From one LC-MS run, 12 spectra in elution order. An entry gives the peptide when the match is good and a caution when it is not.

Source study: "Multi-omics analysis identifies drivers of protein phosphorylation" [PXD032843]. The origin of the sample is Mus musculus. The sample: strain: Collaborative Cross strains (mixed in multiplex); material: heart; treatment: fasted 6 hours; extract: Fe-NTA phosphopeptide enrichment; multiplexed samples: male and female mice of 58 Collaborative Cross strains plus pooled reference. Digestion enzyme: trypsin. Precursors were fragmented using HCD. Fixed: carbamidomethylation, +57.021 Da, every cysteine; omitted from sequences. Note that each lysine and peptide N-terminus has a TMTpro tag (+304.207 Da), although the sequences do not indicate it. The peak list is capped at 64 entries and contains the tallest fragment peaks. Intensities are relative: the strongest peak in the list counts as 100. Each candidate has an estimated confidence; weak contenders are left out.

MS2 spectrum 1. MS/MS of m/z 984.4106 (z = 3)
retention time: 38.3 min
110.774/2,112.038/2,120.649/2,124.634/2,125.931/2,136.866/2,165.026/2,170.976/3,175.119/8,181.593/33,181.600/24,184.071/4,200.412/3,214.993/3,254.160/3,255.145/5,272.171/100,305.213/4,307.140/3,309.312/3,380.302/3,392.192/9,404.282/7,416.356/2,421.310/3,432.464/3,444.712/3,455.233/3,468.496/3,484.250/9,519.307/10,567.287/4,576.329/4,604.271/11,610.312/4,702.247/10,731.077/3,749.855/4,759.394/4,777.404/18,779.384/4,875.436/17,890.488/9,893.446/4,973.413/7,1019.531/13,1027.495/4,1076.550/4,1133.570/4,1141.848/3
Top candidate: VDGSNLEGGS(ph)QQGPST(ph)PPNT(ph)PDPR
Assignment confidence: tentative
Other contenders: VDGSNLEGGSQQGPS(ph)T(ph)PPNT(ph)PDPR (tentative); VDGSNLEGGS(ph)QQGPS(ph)TPPNT(ph)PDPR (doubtful)
Peak annotations (best match):
175.119  y1
254.160  y2-H2O
255.145  y2-NH3
272.171  y2
305.213  intact tag
404.282  b1
484.250  y4
519.307  b2
567.287  y5-H3PO4
576.329  b3
702.247  internal PPNT(ph)PD
759.394  b5-H2O
777.404  b5
875.436  y8-H3PO4
890.488  b6
973.413  y8
1019.531  b7
1076.550  b8
1133.570  b9

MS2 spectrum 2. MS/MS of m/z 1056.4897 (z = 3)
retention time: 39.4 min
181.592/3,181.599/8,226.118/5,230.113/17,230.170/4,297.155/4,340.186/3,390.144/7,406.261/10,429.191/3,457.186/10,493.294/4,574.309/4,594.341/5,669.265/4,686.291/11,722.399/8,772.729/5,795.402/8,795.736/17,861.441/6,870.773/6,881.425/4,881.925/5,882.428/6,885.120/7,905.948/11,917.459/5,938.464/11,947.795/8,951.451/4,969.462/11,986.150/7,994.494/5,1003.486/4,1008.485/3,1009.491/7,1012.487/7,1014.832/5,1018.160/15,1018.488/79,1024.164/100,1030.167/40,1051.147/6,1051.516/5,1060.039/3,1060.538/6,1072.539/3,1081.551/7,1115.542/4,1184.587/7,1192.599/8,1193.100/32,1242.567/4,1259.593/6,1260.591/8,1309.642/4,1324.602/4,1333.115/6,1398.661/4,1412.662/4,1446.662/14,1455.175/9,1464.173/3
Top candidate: TSTQCSPLESTGTRPPRPGS(ph)PQACPN
Assignment confidence: fairly confident
Peak annotations:
230.113  y2
390.144  y3
406.261  b1
493.294  b2
594.341  b3
669.265  y6-NH3
686.291  y6
722.399  b4
881.425  y17-H3PO4²⁺
881.925  y17-H3PO4²⁺ iso1
882.428  b5
905.948  b14²⁺
951.451  b6-H2O
969.462  b6
994.494  b16-NH3²⁺
1072.539  b17-NH3²⁺
1192.599  b20-H3PO4²⁺
1259.593  y12-H3PO4
1260.591  y12-H3PO4 iso1

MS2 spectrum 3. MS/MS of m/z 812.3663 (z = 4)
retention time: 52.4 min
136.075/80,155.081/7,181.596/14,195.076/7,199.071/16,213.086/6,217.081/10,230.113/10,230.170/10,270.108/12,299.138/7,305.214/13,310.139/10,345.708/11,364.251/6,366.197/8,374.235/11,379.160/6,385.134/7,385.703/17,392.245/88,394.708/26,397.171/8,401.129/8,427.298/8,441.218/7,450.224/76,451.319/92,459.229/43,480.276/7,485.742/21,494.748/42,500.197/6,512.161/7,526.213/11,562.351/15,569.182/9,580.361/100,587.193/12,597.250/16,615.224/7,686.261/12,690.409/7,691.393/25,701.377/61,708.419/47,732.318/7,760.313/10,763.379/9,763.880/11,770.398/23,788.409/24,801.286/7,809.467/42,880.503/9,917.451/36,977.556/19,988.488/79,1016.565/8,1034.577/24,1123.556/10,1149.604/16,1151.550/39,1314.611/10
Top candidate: SPPDSEAYYGETDS(ph)DVDGPATQEK
Assignment confidence: tentative
Other contenders: SPPDSEAYYGET(ph)DSDVDGPATQEK (doubtful)
Peak annotations (best match):
136.075  Imm-Y
155.081  internal GP
199.071  internal SE-H2O
213.086  internal PD
217.081  internal SE
230.113  internal TQ
270.108  internal DGP
305.214  intact tag
310.139  internal PPD
345.708  y3-H2O²⁺
364.251  a1
392.245  b1
397.171  internal PPDS
451.319  y1
480.276  y6-H2O²⁺
500.197  internal PDSEA
526.213  internal PPDSE
562.351  y2-H2O
580.361  y2
597.250  internal PPDSEA
690.409  y3-H2O
691.393  y3-NH3
701.377  b4
708.419  y3
770.398  b5-H2O
788.409  b5
809.467  y4
880.503  y5
917.451  b6
977.556  y6
988.488  b7
1016.565  y7-H2O
1034.577  y7
1123.556  a8
1149.604  y8
1151.550  b8
1314.611  b9

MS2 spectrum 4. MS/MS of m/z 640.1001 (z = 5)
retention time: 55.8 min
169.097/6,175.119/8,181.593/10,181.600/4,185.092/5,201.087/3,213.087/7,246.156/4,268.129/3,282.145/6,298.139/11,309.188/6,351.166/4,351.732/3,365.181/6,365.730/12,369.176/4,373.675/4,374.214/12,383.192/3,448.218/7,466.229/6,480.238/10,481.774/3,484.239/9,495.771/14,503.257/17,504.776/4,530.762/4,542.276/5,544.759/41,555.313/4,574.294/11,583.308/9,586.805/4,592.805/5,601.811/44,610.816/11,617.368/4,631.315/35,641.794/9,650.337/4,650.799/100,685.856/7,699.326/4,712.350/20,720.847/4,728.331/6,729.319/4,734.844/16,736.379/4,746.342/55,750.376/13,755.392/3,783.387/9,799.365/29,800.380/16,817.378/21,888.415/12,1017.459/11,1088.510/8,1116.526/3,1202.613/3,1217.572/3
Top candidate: RS(ph)SLMEPDPAEPPSTTVEAAN(deam)GAEQAR
Assignment confidence: fairly confident
Peak annotations:
169.097  internal PA
175.119  y1
185.092  internal PS
201.087  internal AE
213.087  internal PD
246.156  y2
282.145  internal PPS
298.139  internal PAE
309.188  b3-H3PO4²⁺
365.730  b4-H3PO4²⁺
373.675  y7²⁺
374.214  y3
383.192  internal PPST
480.238  b5²⁺
484.239  internal PPSTT
495.771  b6-H3PO4²⁺
503.257  y4
544.759  b6²⁺
574.294  y5
583.308  internal PPSTTV
601.811  b8-H3PO4²⁺
617.368  b3-H3PO4
631.315  y6
641.794  b8-H2O²⁺
650.337  b9-H3PO4²⁺
650.799  b8²⁺
685.856  b10-H3PO4²⁺
699.326  b9²⁺
728.331  y7-H2O
729.319  y7-NH3
734.844  b10²⁺
746.342  y7
750.376  b11-H3PO4²⁺
799.365  b11²⁺
800.380  y16²⁺
817.378  y8
888.415  y9
1017.459  y10
1088.510  b6
1116.526  y11
1202.613  b8-H3PO4
1217.572  y12

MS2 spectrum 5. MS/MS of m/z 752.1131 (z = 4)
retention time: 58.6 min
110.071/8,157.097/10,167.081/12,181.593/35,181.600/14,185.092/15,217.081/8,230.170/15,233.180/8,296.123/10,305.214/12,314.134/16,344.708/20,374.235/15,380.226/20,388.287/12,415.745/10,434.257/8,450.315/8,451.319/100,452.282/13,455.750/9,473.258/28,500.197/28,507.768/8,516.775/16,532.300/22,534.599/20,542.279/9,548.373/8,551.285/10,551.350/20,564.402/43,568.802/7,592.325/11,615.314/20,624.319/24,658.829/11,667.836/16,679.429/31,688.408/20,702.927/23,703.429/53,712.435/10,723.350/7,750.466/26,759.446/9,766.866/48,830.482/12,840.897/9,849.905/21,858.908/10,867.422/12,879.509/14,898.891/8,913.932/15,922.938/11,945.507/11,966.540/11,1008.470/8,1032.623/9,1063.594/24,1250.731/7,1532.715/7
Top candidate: FVHAADS(ph)SQSESPSQPSEADIK
Assignment confidence: tentative
Other contenders: FVHAADSS(ph)QSESPSQPSEADIK (tentative)
Peak annotations (best match):
110.071  Imm-H
157.097  internal SP-CO
167.081  internal SP-H2O
185.092  internal SP
217.081  internal SE
296.123  internal ESP-H2O
305.214  intact tag
314.134  internal ESP
344.708  b3²⁺
380.226  b4²⁺
415.745  b5²⁺
451.319  y1
452.282  b1
473.258  b6²⁺
500.197  internal PSEAD
507.768  b7-H3PO4²⁺
532.300  y7²⁺
551.285  b8-H3PO4²⁺
551.350  b2
564.402  y2
615.314  b9-H3PO4²⁺
658.829  b10-H3PO4²⁺
679.429  y3
688.408  b3
723.350  b11-H3PO4²⁺
750.466  y4
759.446  b4
766.866  b12-H3PO4²⁺
830.482  b5
858.908  b14-H3PO4²⁺
879.509  y5
898.891  b14-H2O²⁺
922.938  b15-H3PO4²⁺
945.507  b6
966.540  y6
1063.594  y7
1532.715  b12-H3PO4

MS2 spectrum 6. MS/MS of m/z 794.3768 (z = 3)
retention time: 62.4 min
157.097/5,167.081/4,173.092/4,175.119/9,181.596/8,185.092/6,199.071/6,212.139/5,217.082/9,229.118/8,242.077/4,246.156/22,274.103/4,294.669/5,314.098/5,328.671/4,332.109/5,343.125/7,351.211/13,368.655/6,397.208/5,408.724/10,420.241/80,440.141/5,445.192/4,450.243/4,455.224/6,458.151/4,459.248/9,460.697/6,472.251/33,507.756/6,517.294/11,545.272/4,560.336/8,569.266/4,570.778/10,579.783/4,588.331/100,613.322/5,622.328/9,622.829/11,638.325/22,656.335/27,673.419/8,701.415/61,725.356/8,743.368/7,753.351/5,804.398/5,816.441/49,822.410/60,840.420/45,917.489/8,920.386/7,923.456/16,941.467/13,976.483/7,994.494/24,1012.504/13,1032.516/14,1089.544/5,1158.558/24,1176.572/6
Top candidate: DPALDTN(deam)GSLATPS(ph)PSPEAR
Assignment confidence: fairly confident
Peak annotations:
157.097  internal PS-CO
167.081  internal PS-H2O
173.092  internal AT
175.119  y1
185.092  internal PS
199.071  internal DT-H2O
217.082  internal DT
229.118  internal LD
246.156  y2
274.103  internal TN(deam)G
314.098  internal DTN(deam)-H2O
328.671  y6²⁺
332.109  internal DTN(deam)
397.208  internal PALD
420.241  b1
445.192  internal LDTN(deam)
455.224  y4-NH3
460.697  y8²⁺
472.251  y4
517.294  b2
560.336  a3
588.331  b3
638.325  y6-H2O
656.335  y6
673.419  a4
701.415  b4
725.356  y7-H3PO4
816.441  b5
822.410  y8-H3PO4
917.489  b6
920.386  y8
923.456  y9-H3PO4
994.494  y10-H3PO4
1032.516  b7
1089.544  b8
1158.558  b9-H2O
1176.572  b9

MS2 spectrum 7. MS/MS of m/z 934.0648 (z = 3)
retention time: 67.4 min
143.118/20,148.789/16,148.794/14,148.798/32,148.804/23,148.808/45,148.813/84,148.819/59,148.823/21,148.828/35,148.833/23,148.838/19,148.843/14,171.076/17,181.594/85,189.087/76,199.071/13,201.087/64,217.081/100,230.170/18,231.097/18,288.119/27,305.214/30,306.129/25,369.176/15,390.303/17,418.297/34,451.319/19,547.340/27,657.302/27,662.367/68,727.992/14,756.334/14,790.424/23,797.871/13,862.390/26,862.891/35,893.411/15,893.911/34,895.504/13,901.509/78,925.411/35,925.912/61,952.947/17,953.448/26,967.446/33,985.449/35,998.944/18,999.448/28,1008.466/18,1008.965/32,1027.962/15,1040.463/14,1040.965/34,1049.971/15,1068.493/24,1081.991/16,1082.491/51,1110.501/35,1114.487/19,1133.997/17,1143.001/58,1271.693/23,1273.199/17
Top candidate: LEDQM(ox)QEDREEGS(ph)FTEGLSEA
Assignment confidence: fairly confident
Peak annotations:
201.087  y2-H2O
288.119  y3-H2O
305.214  intact tag
306.129  y3
390.303  a1
418.297  b1
547.340  b2
662.367  b3
790.424  b4
797.871  b10²⁺
862.390  b11²⁺
862.891  b11²⁺ iso1
925.411  b13-H3PO4²⁺
925.912  b13-H3PO4²⁺ iso1
998.944  b14-H3PO4²⁺
999.448  b14-H3PO4²⁺ iso1

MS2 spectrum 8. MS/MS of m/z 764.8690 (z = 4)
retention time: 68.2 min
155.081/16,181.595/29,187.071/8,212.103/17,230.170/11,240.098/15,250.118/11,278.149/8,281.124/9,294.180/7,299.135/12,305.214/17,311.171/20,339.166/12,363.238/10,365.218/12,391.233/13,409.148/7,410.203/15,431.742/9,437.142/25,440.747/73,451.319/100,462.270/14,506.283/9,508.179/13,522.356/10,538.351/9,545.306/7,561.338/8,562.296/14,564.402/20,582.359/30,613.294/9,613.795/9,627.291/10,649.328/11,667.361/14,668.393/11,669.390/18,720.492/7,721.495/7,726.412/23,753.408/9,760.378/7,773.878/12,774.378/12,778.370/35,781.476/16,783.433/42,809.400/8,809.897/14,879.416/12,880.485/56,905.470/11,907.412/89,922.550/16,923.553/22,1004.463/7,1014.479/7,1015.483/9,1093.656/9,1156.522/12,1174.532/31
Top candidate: PCSEEPST(ph)PPPVAVGTGEPGGSMK
Assignment confidence: tentative
Other contenders: PCSEEPS(ph)TPPPVAVGTGEPGGSMK (doubtful); PCSEEPSTPPPVAVGT(ph)GEPGGSMK (doubtful)
Peak annotations (best match):
155.081  internal PG
187.071  internal GE
212.103  internal PGG
294.180  internal PPV
299.135  internal PGGS
305.214  intact tag
365.218  internal PPVA
391.233  internal PPPV
431.742  y6-H2O²⁺
440.747  y6²⁺
451.319  y1
462.270  internal PPPVA
561.338  internal PPPVAV
562.296  b2
582.359  y2
649.328  b3
669.390  y3
726.412  y4
778.370  b4
783.433  y5
879.416  a5
880.485  y6
907.412  b5
1004.463  b6
1174.532  b8-H3PO4

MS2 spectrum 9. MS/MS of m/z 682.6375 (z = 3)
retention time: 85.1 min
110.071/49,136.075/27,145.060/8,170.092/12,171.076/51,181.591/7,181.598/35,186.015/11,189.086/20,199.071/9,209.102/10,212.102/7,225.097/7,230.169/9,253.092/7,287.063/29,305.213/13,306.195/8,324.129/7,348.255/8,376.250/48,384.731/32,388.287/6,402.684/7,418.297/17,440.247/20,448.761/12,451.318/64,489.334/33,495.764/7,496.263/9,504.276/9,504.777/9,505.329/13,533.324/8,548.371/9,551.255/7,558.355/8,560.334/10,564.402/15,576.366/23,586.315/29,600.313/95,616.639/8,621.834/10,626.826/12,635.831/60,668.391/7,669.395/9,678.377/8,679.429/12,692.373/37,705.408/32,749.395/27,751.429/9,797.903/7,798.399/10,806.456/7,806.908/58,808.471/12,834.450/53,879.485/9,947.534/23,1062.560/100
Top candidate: AISEELDHALNDM(ox)T(ph)S
Assignment confidence: tentative
Other contenders: AISEELDHALNDM(ox)TS(ph) (tentative)
Peak annotations (best match):
110.071  Imm-H
189.086  y2-H3PO4
209.102  internal HA
225.097  internal DH-CO
253.092  internal DH
287.063  y2
305.213  intact tag
324.129  internal DHA
348.255  a1
376.250  b1
489.334  b2
548.371  a3
558.355  b3-H2O
576.366  b3
600.313  b8²⁺
626.826  b9-H2O²⁺
635.831  b9²⁺
692.373  b10²⁺
705.408  b4
749.395  b11²⁺
797.903  b12-H2O²⁺
798.399  b12-NH3²⁺
806.456  a5
806.908  b12²⁺
834.450  b5
947.534  b6
1062.560  b7

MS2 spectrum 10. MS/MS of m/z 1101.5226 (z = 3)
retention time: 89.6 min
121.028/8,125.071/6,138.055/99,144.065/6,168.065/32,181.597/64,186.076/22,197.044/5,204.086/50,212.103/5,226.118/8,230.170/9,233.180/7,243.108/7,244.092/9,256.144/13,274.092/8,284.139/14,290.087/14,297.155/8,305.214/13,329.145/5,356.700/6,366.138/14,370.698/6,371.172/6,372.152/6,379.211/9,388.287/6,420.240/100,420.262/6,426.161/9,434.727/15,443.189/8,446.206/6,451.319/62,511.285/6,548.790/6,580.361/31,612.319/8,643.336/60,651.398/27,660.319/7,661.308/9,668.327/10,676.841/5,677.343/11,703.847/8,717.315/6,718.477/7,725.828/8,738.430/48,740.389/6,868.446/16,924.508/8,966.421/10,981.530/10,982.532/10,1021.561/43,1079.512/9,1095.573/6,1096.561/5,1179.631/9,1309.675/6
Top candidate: DPGS(ph)PQLNQEAMADGVEGTPWSAEK
Assignment confidence: confident
Peak annotations:
226.118  internal PQ
243.108  internal NQ
244.092  internal ADG
256.144  internal PW-CO
284.139  internal PW
305.214  intact tag
329.145  internal QEA
371.172  internal PWS
372.152  internal NQE
420.240  b1
443.189  internal NQEA
451.319  y1
511.285  y6²⁺
580.361  y2
643.336  b4-H3PO4
651.398  y3
738.430  y4
740.389  b5-H3PO4
868.446  b6-H3PO4
924.508  y5
966.421  b6
981.530  b7-H3PO4
982.532  b7-H3PO4 iso1
1021.561  y6
1079.512  b7
1095.573  b8-H3PO4
1179.631  y8

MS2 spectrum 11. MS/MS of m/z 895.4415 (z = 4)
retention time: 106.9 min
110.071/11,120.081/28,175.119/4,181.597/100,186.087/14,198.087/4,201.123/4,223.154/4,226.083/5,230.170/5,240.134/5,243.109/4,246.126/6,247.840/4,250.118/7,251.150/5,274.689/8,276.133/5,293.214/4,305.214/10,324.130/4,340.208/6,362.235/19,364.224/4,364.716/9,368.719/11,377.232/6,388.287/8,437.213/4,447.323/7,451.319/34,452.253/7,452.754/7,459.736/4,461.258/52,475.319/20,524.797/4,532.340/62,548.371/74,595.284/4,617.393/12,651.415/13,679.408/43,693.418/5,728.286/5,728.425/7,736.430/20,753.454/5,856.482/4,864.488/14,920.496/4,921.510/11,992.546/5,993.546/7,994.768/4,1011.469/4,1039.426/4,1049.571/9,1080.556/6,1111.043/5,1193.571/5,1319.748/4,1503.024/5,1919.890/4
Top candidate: GIGFGQGAGCLSTDTGEHLGLQFQQS(ph)PK
Assignment confidence: fairly confident
Peak annotations:
110.071  Imm-H
120.081  Imm-F
186.087  internal GQ
201.123  internal LS
223.154  internal HL-CO
243.109  internal GQG
251.150  internal HL
274.689  y2²⁺
276.133  internal QF
305.214  intact tag
324.130  internal GEH
362.235  b1
437.213  internal GEHL
447.323  a2
451.319  y1
475.319  b2
532.340  b3
548.371  y2
617.393  y3-H3PO4
651.415  a4
679.408  b4
736.430  b5
864.488  b6
921.510  b7
992.546  b8
1049.571  b9

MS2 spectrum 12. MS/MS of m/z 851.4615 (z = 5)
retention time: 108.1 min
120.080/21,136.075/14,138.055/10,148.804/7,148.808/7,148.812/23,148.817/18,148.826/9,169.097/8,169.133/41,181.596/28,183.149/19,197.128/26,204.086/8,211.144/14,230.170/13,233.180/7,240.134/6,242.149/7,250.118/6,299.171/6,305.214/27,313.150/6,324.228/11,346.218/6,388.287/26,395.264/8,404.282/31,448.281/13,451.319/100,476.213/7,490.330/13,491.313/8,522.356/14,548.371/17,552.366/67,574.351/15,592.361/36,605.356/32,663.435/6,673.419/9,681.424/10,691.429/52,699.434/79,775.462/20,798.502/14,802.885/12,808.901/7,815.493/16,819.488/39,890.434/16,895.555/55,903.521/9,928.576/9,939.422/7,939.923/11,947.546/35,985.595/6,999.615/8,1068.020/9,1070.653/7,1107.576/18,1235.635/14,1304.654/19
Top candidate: VSTVQQCQS(ph)PTNYLQGLN(deam)GKPIIAAPVFTK
Assignment confidence: fairly confident
Peak annotations:
120.080  Imm-F
136.075  Imm-Y
169.097  internal AP
169.133  internal PV-CO
183.149  internal PI-CO
197.128  internal PV
211.144  internal PI
240.134  internal AAP
242.149  internal LQ
299.171  internal LQG
305.214  intact tag
313.150  internal PTN
324.228  internal PII
395.264  internal PIIA
404.282  b1
448.281  y5²⁺
451.319  y1
476.213  internal PTNY
490.330  internal GK
491.313  b2
552.366  y2
574.351  b3-H2O
592.361  b3
605.356  internal N(deam)GK
663.435  a4
673.419  b4-H2O
681.424  y3-H2O
691.429  b4
699.434  y3
798.502  y4
819.488  b5
895.555  y5
947.546  b6
1107.576  b7
1235.635  b8
1304.654  b9-H3PO4